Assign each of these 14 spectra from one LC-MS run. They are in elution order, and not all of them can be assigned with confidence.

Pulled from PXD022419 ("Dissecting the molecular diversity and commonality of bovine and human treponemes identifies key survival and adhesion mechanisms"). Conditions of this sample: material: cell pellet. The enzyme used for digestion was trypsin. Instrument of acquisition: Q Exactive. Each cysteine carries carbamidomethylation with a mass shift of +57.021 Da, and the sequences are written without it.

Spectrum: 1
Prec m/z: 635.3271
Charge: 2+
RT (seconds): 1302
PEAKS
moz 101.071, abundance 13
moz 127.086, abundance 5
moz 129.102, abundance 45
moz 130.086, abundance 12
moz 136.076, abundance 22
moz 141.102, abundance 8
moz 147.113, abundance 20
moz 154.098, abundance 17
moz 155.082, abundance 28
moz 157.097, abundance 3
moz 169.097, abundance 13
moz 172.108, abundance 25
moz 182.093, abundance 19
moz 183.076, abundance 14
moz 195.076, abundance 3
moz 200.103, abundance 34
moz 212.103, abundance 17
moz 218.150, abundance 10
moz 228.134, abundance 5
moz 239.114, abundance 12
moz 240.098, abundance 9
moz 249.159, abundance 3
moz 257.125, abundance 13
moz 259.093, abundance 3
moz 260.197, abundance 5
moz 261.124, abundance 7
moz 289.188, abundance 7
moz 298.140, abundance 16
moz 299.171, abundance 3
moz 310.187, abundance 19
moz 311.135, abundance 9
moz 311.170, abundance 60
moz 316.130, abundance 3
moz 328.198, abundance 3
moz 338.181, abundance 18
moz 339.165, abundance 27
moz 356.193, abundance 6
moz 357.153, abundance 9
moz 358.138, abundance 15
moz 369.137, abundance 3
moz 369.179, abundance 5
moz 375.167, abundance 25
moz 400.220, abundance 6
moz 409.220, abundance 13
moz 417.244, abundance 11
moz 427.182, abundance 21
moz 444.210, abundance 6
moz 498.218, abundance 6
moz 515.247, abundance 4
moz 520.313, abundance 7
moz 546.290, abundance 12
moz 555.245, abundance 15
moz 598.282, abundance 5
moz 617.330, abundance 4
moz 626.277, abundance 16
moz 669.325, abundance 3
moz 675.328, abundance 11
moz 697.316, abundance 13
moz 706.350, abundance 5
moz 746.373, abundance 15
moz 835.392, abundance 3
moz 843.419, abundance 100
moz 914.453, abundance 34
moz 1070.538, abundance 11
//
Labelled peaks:
y1	147.11
y2	218.15
y3	289.19
y4	417.24
y5	546.29
y6	675.33
y7	746.37
y8	843.42
y9	914.45
y11	1070.54
b2	200.10
b3	257.13
b4	356.19
y1-H2O	129.10
y1-NH3	130.09
y4-NH3	400.22
b2-H2O	182.09
b2-NH3	183.08
b3-H2O	239.11
b3-NH3	240.10
b4-H2O	338.18
b4-NH3	339.17
b5-H2O	409.22
b8-H2O	706.35
b9-H2O	835.39
a1	101.07
a2	172.11
a4	328.20
int AP-CO	141.10
int GV	157.10
int AP	169.10
int AGV	228.13
int EE	259.09
int PAE	298.14
int AGVA	299.17
int APAE	369.18
int PAEE	427.18
int PAEEQ	555.25
int PAEEQA	626.28
Top candidate: QAGVAPAEEQAAK (prob. 99%)
Backbone bonds with an ion: 11 of 12

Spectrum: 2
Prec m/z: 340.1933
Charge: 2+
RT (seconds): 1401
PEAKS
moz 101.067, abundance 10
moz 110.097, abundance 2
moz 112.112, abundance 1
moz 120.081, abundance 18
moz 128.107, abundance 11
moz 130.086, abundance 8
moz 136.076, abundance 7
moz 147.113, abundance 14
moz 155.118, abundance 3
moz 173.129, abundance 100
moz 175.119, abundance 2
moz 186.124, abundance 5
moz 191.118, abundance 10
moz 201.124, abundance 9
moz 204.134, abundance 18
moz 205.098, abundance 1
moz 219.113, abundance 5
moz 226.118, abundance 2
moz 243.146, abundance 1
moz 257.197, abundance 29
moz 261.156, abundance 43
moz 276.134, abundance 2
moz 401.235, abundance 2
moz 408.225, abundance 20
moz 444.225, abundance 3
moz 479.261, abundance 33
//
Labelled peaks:
y1	147.11
y2	204.13
y3	261.16
y4	408.23
y5	479.26
b2	201.12
y1-NH3	130.09
y2-H2O	186.12
y3-H2O	243.15
a2	173.13
int AF-CO	191.12
int FG	205.10
int AF	219.11
int AFG	276.13
immonium F	120.08
Top candidate: TVAFGGK (prob. 99%)
Backbone bonds with an ion: 5 of 6

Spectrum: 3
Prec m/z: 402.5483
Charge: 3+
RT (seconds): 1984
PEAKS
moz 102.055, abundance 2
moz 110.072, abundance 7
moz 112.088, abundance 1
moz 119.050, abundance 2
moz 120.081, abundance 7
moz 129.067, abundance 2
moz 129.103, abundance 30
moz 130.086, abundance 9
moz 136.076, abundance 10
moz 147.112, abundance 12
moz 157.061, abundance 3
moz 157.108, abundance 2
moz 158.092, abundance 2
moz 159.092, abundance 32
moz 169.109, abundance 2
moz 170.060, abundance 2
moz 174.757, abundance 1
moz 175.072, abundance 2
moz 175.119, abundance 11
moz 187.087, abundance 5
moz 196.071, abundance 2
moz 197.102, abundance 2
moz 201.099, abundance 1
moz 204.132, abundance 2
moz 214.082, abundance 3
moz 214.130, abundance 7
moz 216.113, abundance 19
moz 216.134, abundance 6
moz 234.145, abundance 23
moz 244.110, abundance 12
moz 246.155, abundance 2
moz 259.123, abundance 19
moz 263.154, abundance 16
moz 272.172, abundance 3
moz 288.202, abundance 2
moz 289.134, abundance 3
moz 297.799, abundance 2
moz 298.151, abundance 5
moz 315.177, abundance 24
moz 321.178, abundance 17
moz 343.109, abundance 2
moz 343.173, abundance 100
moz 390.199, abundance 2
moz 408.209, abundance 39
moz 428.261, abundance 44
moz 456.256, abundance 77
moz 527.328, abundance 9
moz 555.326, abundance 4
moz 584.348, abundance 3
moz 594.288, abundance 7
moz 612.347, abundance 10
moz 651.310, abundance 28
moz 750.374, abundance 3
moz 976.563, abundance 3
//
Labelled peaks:
y1	147.11
y2	234.15
y3	321.18
y4	408.21
y5	594.29
y6	651.31
y7	750.37
b2	214.13
b3	343.17
b4	456.26
b5	555.33
b6	612.35
y1-H2O	129.10
y1-NH3	130.09
y2-H2O	216.13
y4-H2O	390.20
y5-NH3++	289.13
b2-NH3	197.10
a3	315.18
a4	428.26
a5	527.33
a6	584.35
int SS-H2O	157.06
int SS	175.07
int GW-CO	216.11
int GW	244.11
immonium E	102.06
immonium R-NH3	112.09
immonium W	159.09
Top candidate: RGELVGWSSSK (prob. 99%)
Backbone bonds with an ion: 9 of 10

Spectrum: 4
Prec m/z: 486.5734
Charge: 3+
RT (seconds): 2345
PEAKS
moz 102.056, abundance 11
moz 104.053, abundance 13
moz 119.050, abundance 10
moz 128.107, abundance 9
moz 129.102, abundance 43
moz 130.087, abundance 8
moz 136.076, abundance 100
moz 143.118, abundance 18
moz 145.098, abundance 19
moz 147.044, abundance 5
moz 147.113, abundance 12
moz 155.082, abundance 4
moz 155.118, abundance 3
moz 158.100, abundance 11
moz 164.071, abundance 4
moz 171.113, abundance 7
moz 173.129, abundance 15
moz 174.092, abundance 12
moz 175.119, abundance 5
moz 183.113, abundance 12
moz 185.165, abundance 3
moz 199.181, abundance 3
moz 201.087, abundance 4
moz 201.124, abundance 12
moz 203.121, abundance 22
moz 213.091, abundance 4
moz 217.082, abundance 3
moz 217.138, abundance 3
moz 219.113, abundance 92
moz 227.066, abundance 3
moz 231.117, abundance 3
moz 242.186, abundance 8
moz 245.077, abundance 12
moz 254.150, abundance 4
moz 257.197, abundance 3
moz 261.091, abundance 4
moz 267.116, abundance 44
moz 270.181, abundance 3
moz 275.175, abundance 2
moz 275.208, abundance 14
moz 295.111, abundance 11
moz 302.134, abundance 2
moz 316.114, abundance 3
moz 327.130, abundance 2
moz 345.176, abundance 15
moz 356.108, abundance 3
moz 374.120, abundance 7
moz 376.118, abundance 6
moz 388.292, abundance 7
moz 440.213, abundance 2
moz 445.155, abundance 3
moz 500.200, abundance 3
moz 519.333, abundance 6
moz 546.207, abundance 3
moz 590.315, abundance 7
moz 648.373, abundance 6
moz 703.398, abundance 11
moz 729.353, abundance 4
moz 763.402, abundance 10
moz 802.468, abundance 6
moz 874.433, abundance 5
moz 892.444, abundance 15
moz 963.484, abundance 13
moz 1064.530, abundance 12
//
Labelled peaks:
y1	147.11
y2	275.21
y3	388.29
y4	519.33
y5	648.37
y6	763.40
y7	892.44
y8	963.48
y9	1064.53
b2	295.11
y1-H2O	129.10
y1-NH3	130.09
y2-H2O	257.20
y7-H2O	874.43
a2	267.12
precursor++	729.35
int TAE	302.13
int AED	316.11
int EDE-H2O	356.11
int EDE	374.12
int DEM	376.12
int AEDE	445.16
immonium E	102.06
immonium M	104.05
immonium Y	136.08
Top candidate: YMVTAEDEMLKK (prob. 99%)
Backbone bonds with an ion: 10 of 11

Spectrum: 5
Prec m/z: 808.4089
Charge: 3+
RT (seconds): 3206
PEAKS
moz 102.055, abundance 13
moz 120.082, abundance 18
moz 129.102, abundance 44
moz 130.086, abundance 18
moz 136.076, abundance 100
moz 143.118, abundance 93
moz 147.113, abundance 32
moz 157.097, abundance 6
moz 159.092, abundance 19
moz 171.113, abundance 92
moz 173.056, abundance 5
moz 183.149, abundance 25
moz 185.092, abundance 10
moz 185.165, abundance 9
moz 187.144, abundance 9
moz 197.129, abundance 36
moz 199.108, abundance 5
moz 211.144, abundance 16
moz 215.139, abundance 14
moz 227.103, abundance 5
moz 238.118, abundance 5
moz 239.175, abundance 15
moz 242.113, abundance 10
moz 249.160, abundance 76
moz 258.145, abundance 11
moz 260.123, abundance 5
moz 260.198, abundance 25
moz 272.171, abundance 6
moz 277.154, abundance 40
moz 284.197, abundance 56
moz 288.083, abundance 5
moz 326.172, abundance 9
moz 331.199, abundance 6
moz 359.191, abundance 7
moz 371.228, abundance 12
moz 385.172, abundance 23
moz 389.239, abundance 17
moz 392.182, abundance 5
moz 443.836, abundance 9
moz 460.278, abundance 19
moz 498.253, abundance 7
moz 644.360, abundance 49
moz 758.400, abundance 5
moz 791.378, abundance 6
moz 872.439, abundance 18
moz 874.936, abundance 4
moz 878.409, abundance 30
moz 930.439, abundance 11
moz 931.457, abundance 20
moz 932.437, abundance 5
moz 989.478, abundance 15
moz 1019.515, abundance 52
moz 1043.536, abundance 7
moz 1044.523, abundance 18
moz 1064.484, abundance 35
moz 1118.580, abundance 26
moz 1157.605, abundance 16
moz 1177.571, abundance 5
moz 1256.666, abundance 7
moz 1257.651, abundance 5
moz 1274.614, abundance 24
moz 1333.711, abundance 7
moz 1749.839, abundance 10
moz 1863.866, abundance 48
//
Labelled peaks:
y1	147.11
y2	260.20
y3	389.24
y4	460.28
y6	644.36
y7	758.40
y8	872.44
y9	1019.52
y10	1118.58
y12	1333.71
y16++	874.94
y17	1863.87
y17++	932.44
b2	171.11
b3	284.20
y1-H2O	129.10
y1-NH3	130.09
y3-H2O	371.23
b17-NH3++	930.44
a2	143.12
int PS-CO	157.10
int DG	173.06
int PS	185.09
int IY-CO	249.16
int IY	277.15
int DGD	288.08
int PSAE	385.17
int YLD	392.18
int PSAEL	498.25
immonium E	102.06
immonium F	120.08
immonium Y	136.08
Top candidate: AVIYLDGDENSKVFNNPSAELK (prob. 99%)
Backbone bonds with an ion: 14 of 21

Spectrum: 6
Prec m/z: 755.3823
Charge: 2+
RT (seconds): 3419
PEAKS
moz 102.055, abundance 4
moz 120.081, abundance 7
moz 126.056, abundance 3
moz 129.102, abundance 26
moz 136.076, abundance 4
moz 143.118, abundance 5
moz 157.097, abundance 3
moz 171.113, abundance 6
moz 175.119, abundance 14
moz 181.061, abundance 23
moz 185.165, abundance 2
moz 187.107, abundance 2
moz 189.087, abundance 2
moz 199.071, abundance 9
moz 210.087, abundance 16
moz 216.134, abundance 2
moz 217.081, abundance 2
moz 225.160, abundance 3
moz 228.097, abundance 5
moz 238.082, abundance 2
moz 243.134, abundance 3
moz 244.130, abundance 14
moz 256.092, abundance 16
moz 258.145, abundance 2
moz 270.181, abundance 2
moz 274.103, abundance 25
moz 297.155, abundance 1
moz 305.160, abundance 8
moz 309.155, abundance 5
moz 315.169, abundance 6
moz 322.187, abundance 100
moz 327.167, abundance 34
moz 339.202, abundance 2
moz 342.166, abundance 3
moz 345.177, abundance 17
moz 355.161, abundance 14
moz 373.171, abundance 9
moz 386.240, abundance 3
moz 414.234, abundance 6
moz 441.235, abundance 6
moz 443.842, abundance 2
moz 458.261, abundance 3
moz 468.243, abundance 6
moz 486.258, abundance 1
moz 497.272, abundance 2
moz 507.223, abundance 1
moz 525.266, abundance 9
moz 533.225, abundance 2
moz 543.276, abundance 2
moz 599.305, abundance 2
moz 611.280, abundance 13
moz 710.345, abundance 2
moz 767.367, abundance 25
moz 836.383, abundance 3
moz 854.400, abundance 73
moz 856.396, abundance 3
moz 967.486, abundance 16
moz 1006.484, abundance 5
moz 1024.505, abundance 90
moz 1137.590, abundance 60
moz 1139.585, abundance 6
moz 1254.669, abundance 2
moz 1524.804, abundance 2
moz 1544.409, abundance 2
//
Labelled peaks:
y1	175.12
y2	322.19
y5	611.28
y6	710.35
y7	767.37
y8	854.40
y9	967.49
y10	1024.51
y11	1137.59
b2	217.08
b3	274.10
b4	373.17
b5	486.26
b6	543.28
y2-NH3	305.16
y4-NH3	507.22
y8-H2O	836.38
b2-H2O	199.07
b3-H2O	256.09
b4-H2O	355.16
b5-H2O	468.24
b6-H2O	525.27
a1	102.06
a2	189.09
a4	345.18
a5	458.26
int GV-CO	129.10
int LG-CO	143.12
int GV	157.10
int LG	171.11
int VS	187.11
int SGV	244.13
int GIS	258.15
int GVL	270.18
int GISG	315.17
immonium F	120.08
Top candidate: ESGVLGISGVSSDFR (prob. 99%)
Backbone bonds with an ion: 11 of 14

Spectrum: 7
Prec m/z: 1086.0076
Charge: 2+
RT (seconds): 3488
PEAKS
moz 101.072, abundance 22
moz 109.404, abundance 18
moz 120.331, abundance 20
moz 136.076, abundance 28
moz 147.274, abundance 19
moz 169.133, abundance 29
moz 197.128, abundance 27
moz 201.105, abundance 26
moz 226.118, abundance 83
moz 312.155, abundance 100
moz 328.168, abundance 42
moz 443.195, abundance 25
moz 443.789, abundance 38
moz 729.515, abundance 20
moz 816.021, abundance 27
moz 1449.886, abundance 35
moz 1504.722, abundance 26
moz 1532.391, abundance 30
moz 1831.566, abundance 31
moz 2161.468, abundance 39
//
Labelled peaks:
b3	328.17
b4	443.20
a2	201.11
immonium Q	101.07
immonium Y	136.08
Top candidate: MPVDPQPVYEM(ox)YTNLTEK (prob. 60%)

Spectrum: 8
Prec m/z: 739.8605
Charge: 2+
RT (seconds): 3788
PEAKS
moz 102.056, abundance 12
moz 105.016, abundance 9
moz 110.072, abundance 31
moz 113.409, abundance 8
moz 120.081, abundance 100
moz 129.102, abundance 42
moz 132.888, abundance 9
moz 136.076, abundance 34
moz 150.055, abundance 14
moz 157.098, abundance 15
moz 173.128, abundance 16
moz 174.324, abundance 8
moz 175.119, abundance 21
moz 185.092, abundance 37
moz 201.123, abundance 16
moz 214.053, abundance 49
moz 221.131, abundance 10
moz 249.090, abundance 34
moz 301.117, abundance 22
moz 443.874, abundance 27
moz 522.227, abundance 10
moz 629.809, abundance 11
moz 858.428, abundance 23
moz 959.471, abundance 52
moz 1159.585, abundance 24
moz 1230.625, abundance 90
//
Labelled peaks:
y1	175.12
y6	858.43
y7	959.47
y9	1159.59
y10	1230.63
b2	249.09
b2-CH4SO	185.09
int TV-CO	173.13
int TV	201.12
immonium F	120.08
Top candidate: TM(ox)ATVTFQNFFR (prob. 90%)
Backbone bonds with an ion: 5 of 11

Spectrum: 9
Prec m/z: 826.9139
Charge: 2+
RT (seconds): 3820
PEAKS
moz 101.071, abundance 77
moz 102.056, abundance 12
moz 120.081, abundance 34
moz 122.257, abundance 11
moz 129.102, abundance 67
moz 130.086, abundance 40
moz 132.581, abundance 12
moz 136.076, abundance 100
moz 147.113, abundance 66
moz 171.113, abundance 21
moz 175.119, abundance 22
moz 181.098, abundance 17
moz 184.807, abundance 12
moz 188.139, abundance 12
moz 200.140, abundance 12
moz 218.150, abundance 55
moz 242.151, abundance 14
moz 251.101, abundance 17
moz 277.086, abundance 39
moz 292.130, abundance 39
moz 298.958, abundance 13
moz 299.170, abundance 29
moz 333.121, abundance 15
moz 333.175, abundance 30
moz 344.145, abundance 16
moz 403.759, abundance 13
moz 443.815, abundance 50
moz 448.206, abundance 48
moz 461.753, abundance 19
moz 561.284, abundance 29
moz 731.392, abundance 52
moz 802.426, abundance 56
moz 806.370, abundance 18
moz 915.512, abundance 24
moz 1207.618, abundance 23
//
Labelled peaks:
y1	147.11
y2	218.15
y3	333.18
y4	448.21
y5	561.28
y7	731.39
y8	802.43
y9	915.51
y11	1207.62
b2	171.11
b3	299.17
y1-H2O	129.10
y1-NH3	130.09
y2-H2O	200.14
int LAG	242.15
int M(ox)E	277.09
int GQM(ox)	333.12
int LDD	344.15
immonium Q	101.07
immonium E	102.06
immonium Y	136.08
Top candidate: IGQM(ox)EYLAGLLDDAK (prob. 99%)
Backbone bonds with an ion: 11 of 14

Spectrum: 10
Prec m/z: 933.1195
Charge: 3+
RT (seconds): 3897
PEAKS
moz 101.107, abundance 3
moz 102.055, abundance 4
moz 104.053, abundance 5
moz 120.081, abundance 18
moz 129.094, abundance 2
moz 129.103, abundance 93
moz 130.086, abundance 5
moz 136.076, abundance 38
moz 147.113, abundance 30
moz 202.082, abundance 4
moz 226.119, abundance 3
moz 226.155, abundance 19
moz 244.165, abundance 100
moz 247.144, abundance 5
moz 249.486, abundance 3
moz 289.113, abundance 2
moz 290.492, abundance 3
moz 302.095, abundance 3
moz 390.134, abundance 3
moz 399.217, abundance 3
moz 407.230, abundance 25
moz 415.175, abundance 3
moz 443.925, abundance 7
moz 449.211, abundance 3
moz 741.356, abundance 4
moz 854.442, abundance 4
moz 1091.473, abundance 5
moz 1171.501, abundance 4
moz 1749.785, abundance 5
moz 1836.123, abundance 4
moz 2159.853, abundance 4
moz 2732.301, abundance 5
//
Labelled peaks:
y1	147.11
y2	244.17
y3	407.23
b7	741.36
b8	854.44
b16	1749.79
y1-H2O	129.10
y1-NH3	130.09
y2-H2O	226.16
a1	101.11
int SN	202.08
int SNS	289.11
int MEE	390.13
immonium E	102.06
immonium M	104.05
immonium F	120.08
immonium Y	136.08
Top candidate: KYGGSFTISNSMEEAFKDADIVYPK (prob. 90%)
Backbone bonds with an ion: 6 of 24

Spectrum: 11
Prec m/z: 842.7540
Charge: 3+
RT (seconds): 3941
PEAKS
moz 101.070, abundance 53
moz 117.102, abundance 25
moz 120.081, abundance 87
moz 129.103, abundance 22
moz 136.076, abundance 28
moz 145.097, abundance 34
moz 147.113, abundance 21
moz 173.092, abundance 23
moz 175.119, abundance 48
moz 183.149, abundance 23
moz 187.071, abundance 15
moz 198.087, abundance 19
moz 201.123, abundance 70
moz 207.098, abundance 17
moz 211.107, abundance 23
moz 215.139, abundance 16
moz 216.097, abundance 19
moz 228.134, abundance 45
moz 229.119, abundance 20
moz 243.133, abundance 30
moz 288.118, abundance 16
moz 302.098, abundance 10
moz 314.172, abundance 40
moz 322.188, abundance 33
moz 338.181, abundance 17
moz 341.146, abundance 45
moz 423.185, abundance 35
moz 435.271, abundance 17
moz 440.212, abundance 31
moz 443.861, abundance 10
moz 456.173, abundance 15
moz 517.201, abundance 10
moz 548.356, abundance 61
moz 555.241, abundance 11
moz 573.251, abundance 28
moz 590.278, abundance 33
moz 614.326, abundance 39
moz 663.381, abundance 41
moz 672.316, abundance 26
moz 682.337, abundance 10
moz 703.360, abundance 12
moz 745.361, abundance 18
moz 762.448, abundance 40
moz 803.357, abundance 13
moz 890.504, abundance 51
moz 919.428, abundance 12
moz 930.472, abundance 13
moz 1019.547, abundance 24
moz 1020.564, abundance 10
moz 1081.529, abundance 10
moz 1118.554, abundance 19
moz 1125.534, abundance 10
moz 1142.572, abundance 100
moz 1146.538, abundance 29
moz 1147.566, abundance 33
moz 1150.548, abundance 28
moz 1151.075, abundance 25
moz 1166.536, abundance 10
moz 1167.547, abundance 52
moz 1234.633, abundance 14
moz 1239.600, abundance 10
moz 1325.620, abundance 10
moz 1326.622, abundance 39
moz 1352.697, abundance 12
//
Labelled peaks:
y1	147.11
y5	590.28
y6	703.36
y10	1142.57
y12	1352.70
b2	173.09
b3	288.12
b6	573.25
b7	672.32
b8	803.36
y1-H2O	129.10
y10-NH3	1125.53
b4-H2O	341.15
b5-H2O	456.17
b6-H2O	555.24
a2	145.10
int DAD	302.10
int DVV	314.17
int PNEV	440.21
int PNEVIE	682.34
Top candidate: TADADVVMIGSNPLPNEVIENAEK (prob. 90%)
Backbone bonds with an ion: 10 of 23
Looks chimeric with: VQAAQREFSEFSQEQVDLIFR (3+, m/z 843.09): y1 175.12, b2 228.13, y2 322.19, y3 435.27, y4 548.36, y5 663.38, y6 762.45, y7 890.50, b8 930.47, y8 1019.55, y10 1234.63

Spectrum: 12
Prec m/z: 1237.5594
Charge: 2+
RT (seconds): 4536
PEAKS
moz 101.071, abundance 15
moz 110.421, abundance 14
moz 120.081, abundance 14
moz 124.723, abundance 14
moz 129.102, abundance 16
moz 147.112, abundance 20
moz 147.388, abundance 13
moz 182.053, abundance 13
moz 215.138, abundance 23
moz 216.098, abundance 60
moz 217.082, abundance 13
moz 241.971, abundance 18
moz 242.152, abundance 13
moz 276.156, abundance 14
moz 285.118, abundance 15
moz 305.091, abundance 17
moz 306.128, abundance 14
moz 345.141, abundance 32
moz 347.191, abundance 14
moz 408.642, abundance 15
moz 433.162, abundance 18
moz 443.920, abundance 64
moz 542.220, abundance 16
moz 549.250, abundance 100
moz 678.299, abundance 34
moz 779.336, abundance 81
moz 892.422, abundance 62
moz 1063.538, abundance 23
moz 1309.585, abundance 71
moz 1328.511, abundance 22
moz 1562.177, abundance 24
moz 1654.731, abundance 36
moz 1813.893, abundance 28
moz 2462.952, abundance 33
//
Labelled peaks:
y1	147.11
y2	276.16
y3	347.19
y5	549.25
y6	678.30
y7	779.34
y8	892.42
y12	1309.59
y15	1654.73
b2	216.10
y1-H2O	129.10
b3-H2O	285.12
b5-H2O	542.22
int LT	215.14
int SE	217.08
int SCG	305.09
int SEQ	345.14
immonium Q	101.07
immonium F	120.08
Top candidate: TNSEQLFDMVSCGLLTESDAEK (prob. 90%)
Backbone bonds with an ion: 10 of 21

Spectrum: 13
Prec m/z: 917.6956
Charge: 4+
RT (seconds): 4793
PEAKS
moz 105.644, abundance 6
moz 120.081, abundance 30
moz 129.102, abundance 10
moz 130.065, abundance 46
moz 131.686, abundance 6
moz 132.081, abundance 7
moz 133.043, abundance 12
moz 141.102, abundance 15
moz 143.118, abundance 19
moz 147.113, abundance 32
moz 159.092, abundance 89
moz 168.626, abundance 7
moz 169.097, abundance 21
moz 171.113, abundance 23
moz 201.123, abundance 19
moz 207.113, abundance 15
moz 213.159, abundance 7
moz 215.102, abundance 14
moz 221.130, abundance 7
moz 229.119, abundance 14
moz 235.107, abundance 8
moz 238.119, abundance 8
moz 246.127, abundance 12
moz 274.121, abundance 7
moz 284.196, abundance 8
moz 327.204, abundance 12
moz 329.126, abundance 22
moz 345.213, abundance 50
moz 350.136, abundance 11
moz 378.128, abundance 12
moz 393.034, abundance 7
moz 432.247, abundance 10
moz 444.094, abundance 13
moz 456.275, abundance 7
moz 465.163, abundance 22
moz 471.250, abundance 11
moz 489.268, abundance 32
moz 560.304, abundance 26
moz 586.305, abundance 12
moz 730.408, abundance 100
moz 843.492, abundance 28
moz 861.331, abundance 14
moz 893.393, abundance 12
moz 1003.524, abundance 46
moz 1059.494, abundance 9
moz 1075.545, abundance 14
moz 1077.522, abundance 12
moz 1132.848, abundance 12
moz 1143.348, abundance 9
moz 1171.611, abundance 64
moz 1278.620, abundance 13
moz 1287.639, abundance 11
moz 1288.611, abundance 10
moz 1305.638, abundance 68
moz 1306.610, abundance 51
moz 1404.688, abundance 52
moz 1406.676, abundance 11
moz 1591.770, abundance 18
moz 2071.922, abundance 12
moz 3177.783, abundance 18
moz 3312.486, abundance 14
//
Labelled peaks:
y1	147.11
y3	345.21
y4	432.25
y5	489.27
y6	560.30
y8	730.41
y9	843.49
y10	1003.52
y12	1171.61
y12++	586.31
b2	171.11
b3	284.20
b9	1077.52
b11	1305.64
b12	1404.69
y1-H2O	129.10
y3-H2O	327.20
y5-H2O	471.25
b11-NH3	1288.61
a2	143.12
int PA-CO	141.10
int PA	169.10
int EV-CO	201.12
int SF-CO	207.11
int DV	215.10
int EV	229.12
int SF	235.11
int WS	274.12
int PAC	329.13
int SFD	350.14
int FDD	378.13
int SFDD	465.16
immonium F	120.08
immonium C(cam)	133.04
immonium W	159.09
Top candidate: GIIETYDREVEVWSFDDIDVDPACIGLAGSPTK (prob. 90%)
Backbone bonds with an ion: 14 of 32

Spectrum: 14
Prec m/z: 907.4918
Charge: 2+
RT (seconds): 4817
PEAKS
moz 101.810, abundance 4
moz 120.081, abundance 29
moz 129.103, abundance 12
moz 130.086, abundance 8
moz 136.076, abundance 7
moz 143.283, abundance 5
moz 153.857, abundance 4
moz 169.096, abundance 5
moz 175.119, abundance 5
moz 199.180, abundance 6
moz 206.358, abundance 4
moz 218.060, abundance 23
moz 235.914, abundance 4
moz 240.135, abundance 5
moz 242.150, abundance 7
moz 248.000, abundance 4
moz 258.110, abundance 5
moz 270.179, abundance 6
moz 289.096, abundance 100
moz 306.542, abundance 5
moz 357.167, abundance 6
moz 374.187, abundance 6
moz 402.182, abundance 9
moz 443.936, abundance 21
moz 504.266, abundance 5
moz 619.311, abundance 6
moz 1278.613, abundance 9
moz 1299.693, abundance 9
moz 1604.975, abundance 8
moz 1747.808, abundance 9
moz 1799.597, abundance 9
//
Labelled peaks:
y4	504.27
b2	218.06
b3	289.10
b4	402.18
y1-H2O	129.10
y1-NH3	130.09
a4	374.19
int GAL	242.15
int GEA	258.11
int AVV	270.18
Top candidate: CGALLGEAVVILNDELK (prob. 90%)
Backbone bonds with an ion: 4 of 16